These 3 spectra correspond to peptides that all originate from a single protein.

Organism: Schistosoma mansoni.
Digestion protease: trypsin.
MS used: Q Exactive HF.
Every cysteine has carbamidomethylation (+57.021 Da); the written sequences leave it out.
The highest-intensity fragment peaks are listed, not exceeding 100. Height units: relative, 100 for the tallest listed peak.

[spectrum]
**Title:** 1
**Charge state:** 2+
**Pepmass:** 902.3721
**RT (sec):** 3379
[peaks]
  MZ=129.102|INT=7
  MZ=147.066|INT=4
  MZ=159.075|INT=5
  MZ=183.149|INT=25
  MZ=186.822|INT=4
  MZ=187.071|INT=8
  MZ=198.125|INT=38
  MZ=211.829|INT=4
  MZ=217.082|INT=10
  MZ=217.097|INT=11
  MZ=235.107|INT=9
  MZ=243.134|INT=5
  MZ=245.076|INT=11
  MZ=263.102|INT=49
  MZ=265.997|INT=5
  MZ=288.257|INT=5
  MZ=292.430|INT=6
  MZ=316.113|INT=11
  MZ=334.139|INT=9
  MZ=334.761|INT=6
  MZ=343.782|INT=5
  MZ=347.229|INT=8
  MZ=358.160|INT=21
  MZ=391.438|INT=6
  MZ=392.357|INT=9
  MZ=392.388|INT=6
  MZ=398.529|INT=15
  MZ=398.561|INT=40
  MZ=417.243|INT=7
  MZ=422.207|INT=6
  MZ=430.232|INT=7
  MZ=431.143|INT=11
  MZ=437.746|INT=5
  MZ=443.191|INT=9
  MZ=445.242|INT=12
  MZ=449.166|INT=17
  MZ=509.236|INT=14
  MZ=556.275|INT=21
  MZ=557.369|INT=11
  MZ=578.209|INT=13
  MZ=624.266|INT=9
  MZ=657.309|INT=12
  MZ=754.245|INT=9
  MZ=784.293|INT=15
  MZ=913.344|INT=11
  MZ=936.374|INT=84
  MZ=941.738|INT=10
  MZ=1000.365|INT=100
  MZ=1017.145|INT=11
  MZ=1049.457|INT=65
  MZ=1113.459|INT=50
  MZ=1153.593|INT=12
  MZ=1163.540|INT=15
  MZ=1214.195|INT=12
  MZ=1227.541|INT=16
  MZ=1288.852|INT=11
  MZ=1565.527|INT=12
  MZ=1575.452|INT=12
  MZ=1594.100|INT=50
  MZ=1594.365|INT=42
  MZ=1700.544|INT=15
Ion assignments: 129.102 y1-H2O; 235.107 a2; 263.102 b2; 316.113 internal ADE; 334.139 b3; 358.160 internal DEL; 422.207 y3; 431.143 internal DADE; 445.242 y4-CH4SO; 449.166 b4; 509.236 y4; 578.209 b5; 624.266 y5; 784.293 y6; 913.344 y7; 936.374 y8-CH4SO; 1000.365 y8; 1049.457 y9-CH4SO; 1113.459 y9
Match: FDADELLSECDSM[Oxidation]QK, 0.99

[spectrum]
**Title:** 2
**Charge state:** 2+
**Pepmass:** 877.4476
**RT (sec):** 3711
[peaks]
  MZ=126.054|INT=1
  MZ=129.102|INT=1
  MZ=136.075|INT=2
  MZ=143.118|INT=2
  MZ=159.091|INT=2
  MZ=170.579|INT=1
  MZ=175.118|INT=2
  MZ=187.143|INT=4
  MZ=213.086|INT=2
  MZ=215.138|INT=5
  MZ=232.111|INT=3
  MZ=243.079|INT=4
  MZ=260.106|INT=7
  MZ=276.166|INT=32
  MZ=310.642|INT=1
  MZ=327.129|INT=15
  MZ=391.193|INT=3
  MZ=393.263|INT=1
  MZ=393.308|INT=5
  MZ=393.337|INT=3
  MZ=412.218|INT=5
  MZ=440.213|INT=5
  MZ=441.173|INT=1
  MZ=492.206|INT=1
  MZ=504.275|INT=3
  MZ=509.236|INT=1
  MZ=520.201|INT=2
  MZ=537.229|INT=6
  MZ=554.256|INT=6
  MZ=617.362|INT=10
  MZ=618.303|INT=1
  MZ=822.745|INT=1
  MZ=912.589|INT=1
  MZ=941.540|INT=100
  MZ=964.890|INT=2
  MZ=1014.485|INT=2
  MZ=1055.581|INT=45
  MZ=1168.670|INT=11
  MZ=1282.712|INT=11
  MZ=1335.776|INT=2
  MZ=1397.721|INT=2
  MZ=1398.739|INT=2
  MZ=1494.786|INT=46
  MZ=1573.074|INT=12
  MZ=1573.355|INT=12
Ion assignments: 175.118 y1; 213.086 internal PD; 232.111 a2; 260.106 b2; 276.166 y2; 327.129 internal PDN; 391.193 y3; 440.213 internal PDNL; 504.275 y4; 554.256 internal PDNLN; 617.362 y5; 941.540 y8; 1055.581 y9; 1168.670 y10; 1282.712 y11; 1494.786 y13
Match: VCPDNLNPNILLDTR, 0.99

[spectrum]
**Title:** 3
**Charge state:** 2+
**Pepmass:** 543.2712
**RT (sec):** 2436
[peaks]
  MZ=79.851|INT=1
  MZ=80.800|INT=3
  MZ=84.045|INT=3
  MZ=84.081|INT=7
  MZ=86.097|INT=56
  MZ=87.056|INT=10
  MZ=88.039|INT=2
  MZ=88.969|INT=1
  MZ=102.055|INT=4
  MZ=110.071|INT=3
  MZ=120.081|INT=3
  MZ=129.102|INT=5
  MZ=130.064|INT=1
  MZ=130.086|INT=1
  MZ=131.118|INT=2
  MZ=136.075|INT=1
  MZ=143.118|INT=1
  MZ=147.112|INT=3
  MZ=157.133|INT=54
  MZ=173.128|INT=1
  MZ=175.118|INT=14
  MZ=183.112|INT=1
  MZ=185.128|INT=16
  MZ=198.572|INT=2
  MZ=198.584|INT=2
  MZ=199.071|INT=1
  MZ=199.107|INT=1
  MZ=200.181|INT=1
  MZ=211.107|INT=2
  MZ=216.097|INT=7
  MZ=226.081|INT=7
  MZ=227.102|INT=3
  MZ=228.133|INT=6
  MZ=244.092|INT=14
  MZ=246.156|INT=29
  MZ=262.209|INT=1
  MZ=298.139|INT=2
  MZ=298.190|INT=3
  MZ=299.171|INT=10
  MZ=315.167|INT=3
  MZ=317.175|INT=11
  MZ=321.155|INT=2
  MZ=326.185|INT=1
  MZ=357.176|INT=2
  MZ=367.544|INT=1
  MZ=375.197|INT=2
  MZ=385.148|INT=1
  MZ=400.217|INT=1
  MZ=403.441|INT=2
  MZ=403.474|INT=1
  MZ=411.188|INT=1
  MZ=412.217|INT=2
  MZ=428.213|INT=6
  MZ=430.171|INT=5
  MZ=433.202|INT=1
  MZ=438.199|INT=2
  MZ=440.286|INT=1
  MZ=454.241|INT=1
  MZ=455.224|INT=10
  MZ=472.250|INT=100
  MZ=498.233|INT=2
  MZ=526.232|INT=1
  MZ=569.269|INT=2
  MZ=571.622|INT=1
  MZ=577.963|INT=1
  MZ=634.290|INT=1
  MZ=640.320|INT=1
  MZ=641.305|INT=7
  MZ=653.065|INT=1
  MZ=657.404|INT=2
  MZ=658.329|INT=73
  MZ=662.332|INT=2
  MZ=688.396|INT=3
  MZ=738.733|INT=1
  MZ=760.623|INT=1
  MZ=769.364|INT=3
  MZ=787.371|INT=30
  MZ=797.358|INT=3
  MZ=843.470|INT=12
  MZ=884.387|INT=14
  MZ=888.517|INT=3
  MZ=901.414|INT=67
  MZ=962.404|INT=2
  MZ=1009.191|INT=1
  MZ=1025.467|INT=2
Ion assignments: 84.045 immonium E-H2O; 86.097 immonium L/I; 87.056 immonium N; 102.055 immonium E; 157.133 a2; 175.118 y1; 185.128 b2; 199.107 internal PE-CO; 216.097 internal NE-CO; 226.081 internal NE-H2O; 227.102 internal PE; 228.133 internal LN; 244.092 internal NE; 246.156 y2; 298.139 internal PEA; 299.171 b3; 321.155 y5-NH3^2; 357.176 internal LNE; 375.197 y3; 400.217 a4; 411.188 b4-NH3; 428.213 b4; 430.171 internal NEW; 454.241 y4-H2O; 455.224 y4-NH3; 472.250 y4; 640.320 y5-H2O; 641.305 y5-NH3; 658.329 y5; 769.364 y6-H2O; 787.371 y6; 884.387 y7-NH3; 901.414 y7
Match: ALNEWPEAR, 0.99

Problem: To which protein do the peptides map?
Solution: Leukotriene A4 hydrolase (M01 family) (G4M023).

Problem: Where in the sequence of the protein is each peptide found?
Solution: VCPDNLNPNILLDTR (45-59), FDADELLSECDSMQK (457-471), ALNEWPEAR (574-582).

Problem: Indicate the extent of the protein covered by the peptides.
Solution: The coverage comes to 39 of 620 residues, or 6%.